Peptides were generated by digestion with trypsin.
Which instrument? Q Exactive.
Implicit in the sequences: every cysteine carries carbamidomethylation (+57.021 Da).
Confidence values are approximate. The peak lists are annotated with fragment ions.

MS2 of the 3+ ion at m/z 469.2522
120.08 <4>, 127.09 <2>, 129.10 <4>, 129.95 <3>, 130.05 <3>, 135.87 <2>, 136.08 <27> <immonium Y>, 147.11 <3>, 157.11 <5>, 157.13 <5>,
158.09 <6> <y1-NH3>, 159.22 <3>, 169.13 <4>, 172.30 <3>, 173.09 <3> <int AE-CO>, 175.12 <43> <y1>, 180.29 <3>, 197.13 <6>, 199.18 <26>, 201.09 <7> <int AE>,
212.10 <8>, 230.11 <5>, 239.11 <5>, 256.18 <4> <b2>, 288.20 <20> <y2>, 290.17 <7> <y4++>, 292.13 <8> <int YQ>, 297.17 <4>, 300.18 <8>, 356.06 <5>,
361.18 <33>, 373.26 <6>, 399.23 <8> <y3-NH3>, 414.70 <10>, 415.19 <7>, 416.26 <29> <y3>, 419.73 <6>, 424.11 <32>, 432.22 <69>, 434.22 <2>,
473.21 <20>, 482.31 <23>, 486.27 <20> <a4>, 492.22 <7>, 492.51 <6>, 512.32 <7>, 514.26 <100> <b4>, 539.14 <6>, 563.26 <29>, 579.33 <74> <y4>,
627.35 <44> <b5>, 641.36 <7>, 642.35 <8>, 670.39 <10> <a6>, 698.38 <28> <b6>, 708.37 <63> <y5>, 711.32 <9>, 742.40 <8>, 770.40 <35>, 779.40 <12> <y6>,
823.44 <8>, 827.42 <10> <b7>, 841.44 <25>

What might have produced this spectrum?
{"VREEIAEYQLR": "99%"}
Probably co-isolated: IRELEEAMAGER/3 at m/z 468.57, with 361.18 y3 | 432.22 y4 | 512.32 b4 | 563.26 y5 | 641.36 b5 | 770.40 b6 | 841.44 b7